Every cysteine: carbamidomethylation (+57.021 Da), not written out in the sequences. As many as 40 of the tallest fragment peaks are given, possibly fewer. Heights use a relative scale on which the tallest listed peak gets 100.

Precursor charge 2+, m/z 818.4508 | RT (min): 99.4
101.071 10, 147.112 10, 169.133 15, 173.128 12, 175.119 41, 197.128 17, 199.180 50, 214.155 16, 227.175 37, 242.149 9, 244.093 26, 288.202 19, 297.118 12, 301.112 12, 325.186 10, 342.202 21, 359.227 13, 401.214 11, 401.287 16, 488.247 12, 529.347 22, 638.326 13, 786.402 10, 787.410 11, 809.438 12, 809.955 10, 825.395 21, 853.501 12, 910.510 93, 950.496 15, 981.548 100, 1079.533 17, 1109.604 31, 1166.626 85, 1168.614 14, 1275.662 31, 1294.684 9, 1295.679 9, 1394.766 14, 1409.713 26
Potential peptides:
* LLDQGQAGD[Dehydrated]NIGALIR [highly likely, 85%]
* anything else [less likely, 15%]
Mods: dehydration on D9 | Elemental formula: C70H118N22O23 | Error: +8.0 ppm | Bond coverage: 10 of 15
Matched peaks: 175.119 y1; 288.202 y2; 401.287 y3; 529.347 y5; 910.510 y9; 981.548 y10; 1109.604 y11; 1166.626 y12; 1294.684 y13; 1409.713 y14; 227.175 b2; 342.202 b3; 199.180 a2; 809.438 precursor-H2O(2+); 242.149 int IGA; 244.093 int DQ; 301.112 int DQG; 101.071 Q immonium; 1295.679 y13+i

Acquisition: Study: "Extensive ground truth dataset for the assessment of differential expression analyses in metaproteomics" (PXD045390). enzyme=trypsin. These are HCD spectra acquired on Orbitrap Exploris 480.